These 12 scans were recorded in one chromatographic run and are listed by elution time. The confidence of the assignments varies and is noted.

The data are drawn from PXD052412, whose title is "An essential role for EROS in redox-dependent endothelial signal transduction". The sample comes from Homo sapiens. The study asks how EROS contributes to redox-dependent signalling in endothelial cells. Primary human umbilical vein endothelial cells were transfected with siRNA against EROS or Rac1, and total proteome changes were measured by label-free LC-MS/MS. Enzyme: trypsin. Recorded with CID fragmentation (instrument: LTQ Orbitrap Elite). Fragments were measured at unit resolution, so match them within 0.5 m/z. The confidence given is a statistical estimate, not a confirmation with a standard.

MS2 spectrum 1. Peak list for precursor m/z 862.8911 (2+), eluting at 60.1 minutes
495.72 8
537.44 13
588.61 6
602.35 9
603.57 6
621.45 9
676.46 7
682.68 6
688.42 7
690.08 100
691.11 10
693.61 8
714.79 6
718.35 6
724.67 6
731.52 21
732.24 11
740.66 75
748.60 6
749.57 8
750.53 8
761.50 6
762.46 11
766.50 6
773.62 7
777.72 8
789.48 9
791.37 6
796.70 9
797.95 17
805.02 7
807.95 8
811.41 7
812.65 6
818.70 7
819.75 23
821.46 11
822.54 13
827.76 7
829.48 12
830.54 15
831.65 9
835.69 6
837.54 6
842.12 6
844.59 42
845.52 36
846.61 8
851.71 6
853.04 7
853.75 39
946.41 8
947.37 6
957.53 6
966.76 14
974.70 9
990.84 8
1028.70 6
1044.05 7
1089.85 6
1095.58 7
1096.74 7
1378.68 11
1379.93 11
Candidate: LMTPWEESNVM(ox)QDK with an M+1 precursor
Estimated confidence: very high
Backbone bonds with an ion: 6 of 13
Order not shown by the fragments: L1-T3, P4-W5, N9-V10, M11-K14
Marked peaks:
690.08 y11++
740.66 y12++ or b6-H2O
853.75 precursor-H2O++
731.52 y12-H2O++
966.76 y8
537.44 y4
1378.68 y11
974.70 b8
750.53 y6
1095.58 y9
837.54 y7

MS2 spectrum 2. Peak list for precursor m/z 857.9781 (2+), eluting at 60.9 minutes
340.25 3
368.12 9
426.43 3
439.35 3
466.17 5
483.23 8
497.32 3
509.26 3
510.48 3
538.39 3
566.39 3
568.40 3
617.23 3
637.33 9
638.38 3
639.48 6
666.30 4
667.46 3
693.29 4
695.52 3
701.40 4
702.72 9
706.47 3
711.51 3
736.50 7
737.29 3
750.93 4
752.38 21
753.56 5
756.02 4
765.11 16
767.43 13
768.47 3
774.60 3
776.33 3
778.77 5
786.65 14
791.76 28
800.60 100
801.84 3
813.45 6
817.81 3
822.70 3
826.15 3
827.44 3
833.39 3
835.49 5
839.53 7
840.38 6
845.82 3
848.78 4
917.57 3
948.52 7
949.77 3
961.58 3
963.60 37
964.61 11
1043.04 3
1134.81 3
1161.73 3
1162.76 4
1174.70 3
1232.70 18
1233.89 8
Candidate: KPAAGLSAAPVPTAPAAGAP
Estimated confidence: high
Precursor mass error: +0.2 ppm
Backbone bonds with an ion: 8 of 19
Termini: one end was not made by the enzyme
Order not shown by the fragments: K1-A4, G5-L6, S7-A9, P10-V11, P12-T13, P15-G18
Marked peaks:
800.60 b19++
963.60 b11
752.38 y9
1232.70 b14
765.11 b18++
767.43 b9
964.61 b11 M+1
368.12 b4
637.33 y8-H2O
1233.89 b14 M+1
483.23 y6
948.52 y11
753.56 y9 M+1
340.25 a4
638.38 y8-H2O M+1
1161.73 b13
768.47 b9 M+1
538.39 b6
833.39 y10-H2O

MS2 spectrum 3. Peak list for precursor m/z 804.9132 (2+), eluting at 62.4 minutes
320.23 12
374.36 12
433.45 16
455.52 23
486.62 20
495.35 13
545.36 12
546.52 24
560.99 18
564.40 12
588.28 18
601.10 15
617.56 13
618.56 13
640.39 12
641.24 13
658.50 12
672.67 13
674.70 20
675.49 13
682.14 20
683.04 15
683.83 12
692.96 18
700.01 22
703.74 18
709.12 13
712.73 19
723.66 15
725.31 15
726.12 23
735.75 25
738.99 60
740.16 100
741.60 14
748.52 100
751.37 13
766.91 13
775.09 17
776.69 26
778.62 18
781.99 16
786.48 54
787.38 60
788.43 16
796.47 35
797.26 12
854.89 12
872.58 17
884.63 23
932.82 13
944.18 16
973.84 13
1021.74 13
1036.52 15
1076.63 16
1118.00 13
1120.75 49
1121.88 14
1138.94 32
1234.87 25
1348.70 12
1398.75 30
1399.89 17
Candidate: IPPYHYIHVLDQN
Estimated confidence: very high
Precursor mass error: +1.4 ppm
Backbone bonds with an ion: 8 of 12
Termini: one end was not made by the enzyme
Order not shown by the fragments: P3-Y4, H5-I7, L10-D11
Marked peaks:
748.52 y12++
738.99 b12++
1120.75 b9
1138.94 y9
1398.75 y11
884.63 b7
700.01 y11++
588.28 y5
1399.89 y11 M+1
725.31 y6
1121.88 b9 M+1
1021.74 b8
1348.70 b11

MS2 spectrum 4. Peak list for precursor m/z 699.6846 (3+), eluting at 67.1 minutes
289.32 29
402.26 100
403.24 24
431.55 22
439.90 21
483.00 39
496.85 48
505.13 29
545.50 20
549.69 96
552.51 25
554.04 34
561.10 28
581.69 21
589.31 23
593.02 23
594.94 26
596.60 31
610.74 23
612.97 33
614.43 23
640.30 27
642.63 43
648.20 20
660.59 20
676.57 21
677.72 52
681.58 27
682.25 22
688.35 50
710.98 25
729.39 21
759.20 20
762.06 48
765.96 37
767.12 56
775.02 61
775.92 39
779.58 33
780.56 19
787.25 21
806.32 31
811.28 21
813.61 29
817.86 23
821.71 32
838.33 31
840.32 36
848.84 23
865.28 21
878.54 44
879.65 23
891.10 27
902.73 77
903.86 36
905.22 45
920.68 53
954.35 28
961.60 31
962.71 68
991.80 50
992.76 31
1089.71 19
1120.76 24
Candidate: LSLQNCCLTGAGCGVLSSTLR with an M+1 precursor
Estimated confidence: low
Marked peaks:
991.80 y20++
496.85 y10++
905.22 b19++
961.60 b20++
561.10 y12++
1120.76 y12
811.28 b17++
581.69 b12++
676.57 y6

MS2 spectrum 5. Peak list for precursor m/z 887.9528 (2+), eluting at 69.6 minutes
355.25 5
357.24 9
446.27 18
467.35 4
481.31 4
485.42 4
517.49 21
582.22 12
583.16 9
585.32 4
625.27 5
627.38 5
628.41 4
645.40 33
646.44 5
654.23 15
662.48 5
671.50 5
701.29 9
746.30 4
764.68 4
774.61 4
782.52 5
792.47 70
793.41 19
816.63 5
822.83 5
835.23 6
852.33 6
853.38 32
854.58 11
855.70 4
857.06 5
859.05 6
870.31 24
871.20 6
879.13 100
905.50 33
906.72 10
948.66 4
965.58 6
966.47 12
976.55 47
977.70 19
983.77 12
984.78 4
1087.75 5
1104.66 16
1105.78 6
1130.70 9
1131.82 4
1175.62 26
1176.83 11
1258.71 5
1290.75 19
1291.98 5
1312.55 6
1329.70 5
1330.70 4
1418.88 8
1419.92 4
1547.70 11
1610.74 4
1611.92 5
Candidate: QVEQDAQALFQAGELK
Estimated confidence: very high
Precursor mass error: +0.7 ppm
Backbone bonds with an ion: 11 of 15
Termini: one end was not made by the enzyme
Order not shown by the fragments: Q1-V2, G13-K16
Marked peaks:
879.13 precursor-H2O++
792.47 y7
976.55 y9
645.40 y6
905.50 y8
853.38 b8-NH3
1175.62 y11
870.31 b8
517.49 y5
793.41 y7 M+1
977.70 y9 M+1
1290.75 y12
446.27 y4
1104.66 y10
654.23 b6-NH3
966.47 b9-NH3
582.22 b5-H2O
1547.70 y14
357.24 b3
1130.70 b10
1418.88 y13
1105.78 y10 M+1
965.58 b9-H2O
871.20 b8 M+1
852.33 b8-H2O
646.44 y6 M+1
627.38 y6-H2O
1329.70 b12
1258.71 b11
1611.92 b15-NH3
1131.82 b10 M+1
1419.92 y13 M+1
1330.70 b12 M+1
485.42 b4
1610.74 b15-H2O
467.35 b4-H2O

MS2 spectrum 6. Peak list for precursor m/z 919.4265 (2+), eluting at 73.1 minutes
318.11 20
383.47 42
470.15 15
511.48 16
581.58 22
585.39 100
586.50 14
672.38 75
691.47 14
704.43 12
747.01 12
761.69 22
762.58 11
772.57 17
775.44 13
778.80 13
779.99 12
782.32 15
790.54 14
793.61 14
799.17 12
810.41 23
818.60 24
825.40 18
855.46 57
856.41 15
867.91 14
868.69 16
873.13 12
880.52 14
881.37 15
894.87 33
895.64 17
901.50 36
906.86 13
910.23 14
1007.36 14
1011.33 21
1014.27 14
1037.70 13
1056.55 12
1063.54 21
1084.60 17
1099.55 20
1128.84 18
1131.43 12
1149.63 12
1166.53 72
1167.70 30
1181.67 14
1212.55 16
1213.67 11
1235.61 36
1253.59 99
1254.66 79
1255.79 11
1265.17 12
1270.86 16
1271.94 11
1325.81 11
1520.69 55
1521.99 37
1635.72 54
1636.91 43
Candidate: DTQDIVHDLESPGIDPS
Estimated confidence: very high
Precursor mass error: +0.4 ppm
Backbone bonds with an ion: 5 of 16
Termini: one end was not made by the enzyme
Order not shown by the fragments: D1-V6, H7-S11, P12-G13, P16-S17
Marked peaks:
585.39 y6
1253.59 b11
1254.66 b11 M+1
672.38 y7 or b6
1166.53 y11
1520.69 b14
1635.72 b15
1636.91 b15 M+1
1235.61 b11-H2O
1167.70 y11 M+1
818.60 b15++
318.11 y3
470.15 y5-H2O
910.23 precursor-H2O++
586.50 y6 M+1
704.43 b13++

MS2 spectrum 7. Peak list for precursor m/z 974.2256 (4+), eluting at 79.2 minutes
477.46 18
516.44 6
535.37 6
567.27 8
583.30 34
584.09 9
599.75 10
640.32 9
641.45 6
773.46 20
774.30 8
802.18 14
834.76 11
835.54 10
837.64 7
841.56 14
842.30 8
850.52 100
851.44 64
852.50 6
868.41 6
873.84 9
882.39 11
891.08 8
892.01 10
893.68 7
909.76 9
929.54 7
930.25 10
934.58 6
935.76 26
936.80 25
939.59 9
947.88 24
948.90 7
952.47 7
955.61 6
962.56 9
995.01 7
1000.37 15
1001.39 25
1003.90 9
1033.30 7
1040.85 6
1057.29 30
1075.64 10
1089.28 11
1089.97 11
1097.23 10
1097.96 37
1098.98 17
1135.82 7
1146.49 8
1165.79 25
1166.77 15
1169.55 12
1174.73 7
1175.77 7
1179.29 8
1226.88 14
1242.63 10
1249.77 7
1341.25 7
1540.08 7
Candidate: SEGTFGIHVAEN(deam)PSIQLLEGNPGPPADPDGGPRPQADR
Estimated confidence: very low
Next best: SEGTFGIHVAENPSIQ(deam)LLEGNPGPPADPDGGPRPQADR (very low); SEGTFGIHVAENPSIQLLEGNPGPPADPDGGPRPQADR with an M+1 precursor (very low); SEGTFGIHVAENPSIQLLEGN(deam)PGPPADPDGGPRPQADR (very low)
Marked peaks for the leading candidate:
850.52 y17++
1097.96 b21++
583.30 y11++
1057.29 y21++
947.88 b18++
773.46 y15++
477.46 y9++
1000.37 y20++
802.18 y16++
1226.88 y36+++
1089.28 b21-H2O++
834.76 b16++
1146.49 b22++

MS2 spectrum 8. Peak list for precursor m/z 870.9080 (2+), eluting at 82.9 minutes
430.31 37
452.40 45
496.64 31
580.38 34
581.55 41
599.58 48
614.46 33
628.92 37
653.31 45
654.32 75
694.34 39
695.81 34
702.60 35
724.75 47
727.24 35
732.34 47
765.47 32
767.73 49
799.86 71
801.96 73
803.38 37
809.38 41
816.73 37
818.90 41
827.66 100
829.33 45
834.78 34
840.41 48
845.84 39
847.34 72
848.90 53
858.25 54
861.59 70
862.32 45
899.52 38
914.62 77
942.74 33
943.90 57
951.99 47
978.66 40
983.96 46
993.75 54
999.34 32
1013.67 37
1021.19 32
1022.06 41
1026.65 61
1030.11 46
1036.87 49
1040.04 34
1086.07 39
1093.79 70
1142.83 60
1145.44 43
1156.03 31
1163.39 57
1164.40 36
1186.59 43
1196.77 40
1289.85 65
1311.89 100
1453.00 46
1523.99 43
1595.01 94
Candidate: SNLDPSNVDSLFYAAQ
Estimated confidence: very high
Precursor mass error: +0.7 ppm
Backbone bonds with an ion: 10 of 15
Termini: one end was not made by the enzyme
Order not shown by the fragments: S1-D4, P5-S6, S10-L11
Marked peaks:
827.66 b8
1311.89 y12
1595.01 b15
914.62 y8
1289.85 b12
1142.83 b11
599.58 y5
1453.00 b13
862.32 precursor-H2O++
452.40 y4
1523.99 b14
581.55 y5-H2O
430.31 b4
1013.67 y9
614.46 b6
942.74 b9

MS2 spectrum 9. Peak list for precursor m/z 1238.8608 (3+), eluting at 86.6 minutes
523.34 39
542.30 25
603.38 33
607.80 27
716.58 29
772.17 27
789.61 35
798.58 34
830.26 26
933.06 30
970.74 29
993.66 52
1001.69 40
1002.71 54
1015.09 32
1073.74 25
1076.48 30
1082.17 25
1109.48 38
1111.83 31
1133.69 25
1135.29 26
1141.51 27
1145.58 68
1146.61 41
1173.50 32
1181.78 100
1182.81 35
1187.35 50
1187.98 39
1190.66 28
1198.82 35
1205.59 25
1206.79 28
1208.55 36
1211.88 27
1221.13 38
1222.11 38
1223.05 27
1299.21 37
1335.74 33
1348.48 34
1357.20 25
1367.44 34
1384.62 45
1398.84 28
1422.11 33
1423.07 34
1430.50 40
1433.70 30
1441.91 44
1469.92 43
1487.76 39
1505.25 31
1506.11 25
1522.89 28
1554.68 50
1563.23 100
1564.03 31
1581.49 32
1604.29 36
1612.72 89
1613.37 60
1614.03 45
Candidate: NGDGFVDQDEYIADM(ox)FSHEEN(deam)GPEPDWVLSER
Estimated confidence: low
Marked peaks:
1181.78 y20++
1563.23 y26++
1612.72 y27++
1441.91 y24++
1001.69 y8
789.61 y6
603.38 y5
1015.09 y17++

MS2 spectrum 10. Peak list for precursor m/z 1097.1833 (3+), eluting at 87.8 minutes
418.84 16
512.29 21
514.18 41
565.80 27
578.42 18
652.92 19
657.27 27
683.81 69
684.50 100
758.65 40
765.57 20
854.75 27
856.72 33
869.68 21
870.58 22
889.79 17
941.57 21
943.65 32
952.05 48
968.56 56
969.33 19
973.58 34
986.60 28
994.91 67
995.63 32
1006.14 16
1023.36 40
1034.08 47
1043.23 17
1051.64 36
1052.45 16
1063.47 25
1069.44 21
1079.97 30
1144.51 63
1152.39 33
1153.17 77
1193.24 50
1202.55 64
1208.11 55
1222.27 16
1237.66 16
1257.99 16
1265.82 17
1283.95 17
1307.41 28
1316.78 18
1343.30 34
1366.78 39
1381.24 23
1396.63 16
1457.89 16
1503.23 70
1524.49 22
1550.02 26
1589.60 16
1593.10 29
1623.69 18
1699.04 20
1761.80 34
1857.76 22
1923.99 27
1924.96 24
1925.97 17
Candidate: ATLDEEDLVDSLSEGDAYPNGLQVN(deam)FHSPR
Estimated confidence: low
Next best: ATLDEEDLVDSLSEGDAYPN(deam)GLQVNFHSPR (very low); ATLDEEDLVDSLSEGDAYPNGLQ(deam)VNFHSPR (very low)
Localization is not certain.
Marked peaks for the leading candidate:
683.81 y12++
994.91 y18++
1202.55 y22++
968.56 b9-H2O or y8-NH3
1208.11 b23-H2O++
758.65 y6
1366.78 y12
1051.64 y19++
1152.39 y21++
1923.99 b18
1924.96 b18 M+1
512.29 b5-H2O
765.57 y13++
578.42 y10++

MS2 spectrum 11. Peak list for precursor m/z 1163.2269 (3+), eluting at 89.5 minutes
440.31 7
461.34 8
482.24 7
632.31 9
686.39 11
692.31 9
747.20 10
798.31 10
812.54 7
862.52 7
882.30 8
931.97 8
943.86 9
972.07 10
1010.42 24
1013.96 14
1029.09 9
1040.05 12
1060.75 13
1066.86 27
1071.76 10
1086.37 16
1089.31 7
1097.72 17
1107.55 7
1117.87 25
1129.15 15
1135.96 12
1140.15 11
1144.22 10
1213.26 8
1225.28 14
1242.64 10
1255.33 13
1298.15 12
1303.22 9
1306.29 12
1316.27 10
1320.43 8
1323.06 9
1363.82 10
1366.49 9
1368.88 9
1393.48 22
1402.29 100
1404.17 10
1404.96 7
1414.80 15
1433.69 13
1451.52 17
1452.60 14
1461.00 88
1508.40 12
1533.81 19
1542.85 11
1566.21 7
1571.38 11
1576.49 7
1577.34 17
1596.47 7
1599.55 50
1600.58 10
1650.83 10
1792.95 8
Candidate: VSWNITGTVLASSGDDGCVRLWKANYMDNWK with an M+1 precursor
Estimated confidence: low
Next best: DSFHNGPPFSFSILSGNEEEEFVLDPHGILR with an M+1 precursor (very low)
The fragments do not clearly separate these candidates.
Marked peaks for the leading candidate:
1066.86 b21++
1010.42 b20++
1393.48 y25++
1086.37 y18++
1650.83 y29++
1071.76 b10
1316.27 b25++
931.97 b19++
882.30 b18++
862.52 y13++

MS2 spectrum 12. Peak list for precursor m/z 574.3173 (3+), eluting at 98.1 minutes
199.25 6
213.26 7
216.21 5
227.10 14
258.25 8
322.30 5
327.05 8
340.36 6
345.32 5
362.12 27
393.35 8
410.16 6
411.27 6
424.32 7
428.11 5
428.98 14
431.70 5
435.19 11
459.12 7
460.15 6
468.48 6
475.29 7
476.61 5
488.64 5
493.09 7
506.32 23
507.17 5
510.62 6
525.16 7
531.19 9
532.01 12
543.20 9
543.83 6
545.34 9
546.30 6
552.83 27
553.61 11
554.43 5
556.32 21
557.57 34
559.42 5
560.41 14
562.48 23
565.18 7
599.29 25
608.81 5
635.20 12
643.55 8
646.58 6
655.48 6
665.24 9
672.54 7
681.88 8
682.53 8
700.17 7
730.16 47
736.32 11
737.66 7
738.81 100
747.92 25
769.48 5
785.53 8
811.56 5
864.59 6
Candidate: ILLANFLAQ(deam)TEALM(ox)R
Estimated confidence: moderate
Next best: ILLANFLAQTEALM(ox)R with an M+1 precursor (very low); ILLAN(deam)FLAQTEALM(ox)R (very low)
Marked peaks for the leading candidate:
738.81 y13-H2O++
747.92 y13++
599.29 y10++ or b11-H2O++
506.32 y4
227.10 b2
428.98 b8++
635.20 y5
435.19 y3
736.32 y6
393.35 b7++
785.53 b7
543.83 b10++
340.36 b3
507.17 y4 M+1